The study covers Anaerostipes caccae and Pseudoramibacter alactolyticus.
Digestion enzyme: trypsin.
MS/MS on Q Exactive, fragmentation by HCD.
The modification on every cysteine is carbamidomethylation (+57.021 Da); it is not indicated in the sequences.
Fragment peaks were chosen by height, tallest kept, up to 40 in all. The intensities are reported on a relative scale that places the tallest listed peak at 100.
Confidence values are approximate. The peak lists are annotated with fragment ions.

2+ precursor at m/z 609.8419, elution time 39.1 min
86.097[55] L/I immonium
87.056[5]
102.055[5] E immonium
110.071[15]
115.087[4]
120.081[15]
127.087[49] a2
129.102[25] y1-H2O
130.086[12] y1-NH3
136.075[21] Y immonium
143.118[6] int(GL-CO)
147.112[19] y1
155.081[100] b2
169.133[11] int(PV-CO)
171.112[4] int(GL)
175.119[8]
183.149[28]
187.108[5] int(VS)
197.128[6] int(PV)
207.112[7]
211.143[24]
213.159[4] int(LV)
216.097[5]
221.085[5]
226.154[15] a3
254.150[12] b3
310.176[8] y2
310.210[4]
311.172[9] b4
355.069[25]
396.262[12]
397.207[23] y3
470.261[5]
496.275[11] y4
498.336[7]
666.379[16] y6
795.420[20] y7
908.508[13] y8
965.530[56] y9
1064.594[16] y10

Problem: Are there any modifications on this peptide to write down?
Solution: Modifications to report: none.

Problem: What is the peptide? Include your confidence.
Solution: GPVGLEGLVSYK 99%

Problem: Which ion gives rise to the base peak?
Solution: It is b2 at m/z 155.081: the first 2 residues (GP), charge 1+.

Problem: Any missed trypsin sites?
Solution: None were missed.